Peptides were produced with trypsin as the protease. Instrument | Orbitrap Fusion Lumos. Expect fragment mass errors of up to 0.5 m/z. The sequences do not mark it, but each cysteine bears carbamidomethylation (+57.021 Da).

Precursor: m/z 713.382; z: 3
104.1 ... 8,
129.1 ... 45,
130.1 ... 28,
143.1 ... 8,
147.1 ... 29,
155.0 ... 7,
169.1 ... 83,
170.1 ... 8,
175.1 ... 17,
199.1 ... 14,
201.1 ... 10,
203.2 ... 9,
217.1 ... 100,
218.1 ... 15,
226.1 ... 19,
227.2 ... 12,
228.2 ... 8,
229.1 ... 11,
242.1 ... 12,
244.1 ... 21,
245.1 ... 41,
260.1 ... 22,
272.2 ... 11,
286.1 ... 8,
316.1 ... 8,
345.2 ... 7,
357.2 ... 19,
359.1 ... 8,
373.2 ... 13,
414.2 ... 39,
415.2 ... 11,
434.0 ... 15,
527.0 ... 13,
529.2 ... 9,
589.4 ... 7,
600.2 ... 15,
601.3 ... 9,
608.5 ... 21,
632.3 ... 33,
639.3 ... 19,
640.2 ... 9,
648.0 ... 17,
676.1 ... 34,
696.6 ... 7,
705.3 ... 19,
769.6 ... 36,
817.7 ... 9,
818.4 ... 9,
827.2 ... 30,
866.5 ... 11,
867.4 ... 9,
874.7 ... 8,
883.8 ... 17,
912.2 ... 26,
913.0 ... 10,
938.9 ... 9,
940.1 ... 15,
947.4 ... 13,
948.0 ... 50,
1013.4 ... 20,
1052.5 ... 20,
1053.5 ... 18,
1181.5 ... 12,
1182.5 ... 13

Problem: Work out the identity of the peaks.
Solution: y1 = 147.1; y2 = 260.1; y4 = 414.2; y6 = 639.3; y8 = 866.5; y8 2+ = 434.0; y10 = 1052.5; y10 2+ = 527.0; y11 = 1181.5; y12 2+ = 648.0; y13 2+ = 705.3; y14 2+ = 769.6; y15 2+ = 827.2; y16 2+ = 883.8; y16 3+ = 589.4; y17 2+ = 912.2; y18 2+ = 947.4; y18 3+ = 632.3; y19 2+ = 1013.4; y19 3+ = 676.1; b2 = 245.1; b3 = 316.1; b4 = 373.2; b18 2+ = 940.1; y1-H2O = 129.1; y2-H2O = 242.1; y13-H2O 2+ = 696.6; a2 = 217.1; a4 = 345.2; immonium M = 104.1; y4 13C = 415.2; y6 13C = 640.2

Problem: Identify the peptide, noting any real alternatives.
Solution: IMAGLDKDIEGEARPQPGIK, 0.99

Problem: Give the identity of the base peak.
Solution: The signal at m/z 217.1 is annotated a2: the first 2 residues (IM), charge 1+, minus CO.

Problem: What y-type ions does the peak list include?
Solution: y1, y2, y4, y6, y8, y10, y11, y12, y13, y14, y15, y16, y17, y18 and y19.

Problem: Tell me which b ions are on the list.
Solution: b2, b3, b4 and b18.